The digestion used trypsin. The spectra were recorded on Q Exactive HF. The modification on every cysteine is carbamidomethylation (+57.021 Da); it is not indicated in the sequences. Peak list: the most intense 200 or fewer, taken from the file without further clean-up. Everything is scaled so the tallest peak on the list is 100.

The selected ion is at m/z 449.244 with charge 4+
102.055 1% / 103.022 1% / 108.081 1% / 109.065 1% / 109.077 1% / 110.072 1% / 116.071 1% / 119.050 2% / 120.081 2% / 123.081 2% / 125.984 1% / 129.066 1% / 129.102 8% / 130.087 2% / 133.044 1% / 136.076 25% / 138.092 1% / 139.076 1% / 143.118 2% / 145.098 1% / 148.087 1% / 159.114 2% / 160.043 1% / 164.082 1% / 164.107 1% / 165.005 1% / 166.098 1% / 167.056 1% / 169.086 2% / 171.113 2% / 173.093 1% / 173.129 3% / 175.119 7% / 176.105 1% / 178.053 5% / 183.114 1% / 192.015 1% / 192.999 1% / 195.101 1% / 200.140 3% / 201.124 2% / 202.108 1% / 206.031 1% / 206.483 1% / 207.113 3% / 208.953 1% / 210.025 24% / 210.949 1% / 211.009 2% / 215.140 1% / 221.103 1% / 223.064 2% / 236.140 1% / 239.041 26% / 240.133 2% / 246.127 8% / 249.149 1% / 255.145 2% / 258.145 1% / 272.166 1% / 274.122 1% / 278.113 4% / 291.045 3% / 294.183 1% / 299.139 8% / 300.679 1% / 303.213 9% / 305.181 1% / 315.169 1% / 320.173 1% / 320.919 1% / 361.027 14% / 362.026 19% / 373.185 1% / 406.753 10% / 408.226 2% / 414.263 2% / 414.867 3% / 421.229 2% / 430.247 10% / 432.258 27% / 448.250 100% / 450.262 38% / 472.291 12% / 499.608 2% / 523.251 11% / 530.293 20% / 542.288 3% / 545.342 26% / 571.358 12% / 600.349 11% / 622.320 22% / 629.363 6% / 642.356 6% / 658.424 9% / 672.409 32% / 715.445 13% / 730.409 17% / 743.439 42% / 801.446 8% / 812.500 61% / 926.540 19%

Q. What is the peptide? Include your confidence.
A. YYNLGEKNPGLIEKR, 0.99

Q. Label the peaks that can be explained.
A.
ion	m/z
y1+	175.119
y2+	303.213
y3+	432.258
y4+	545.342
y5+	658.424
y6+	715.445
y7+	812.500
y7++	406.753
y8+	926.540
a2+	299.139
E immonium	102.055
Y immonium	136.076

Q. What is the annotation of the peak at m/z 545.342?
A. m/z 545.342 = y4+; the last 4 residues (IEKR), charge 1+.

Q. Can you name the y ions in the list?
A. y1, y2, y3, y4, y5, y6, y7 and y8.

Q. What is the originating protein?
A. Glycerol-3-phosphate acyltransferase (CHLRE_06g273250v5, H9CTH0), residues 383 to 397.

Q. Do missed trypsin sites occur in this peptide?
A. The enzyme failed to cut after K7 and K14, giving a count of 2.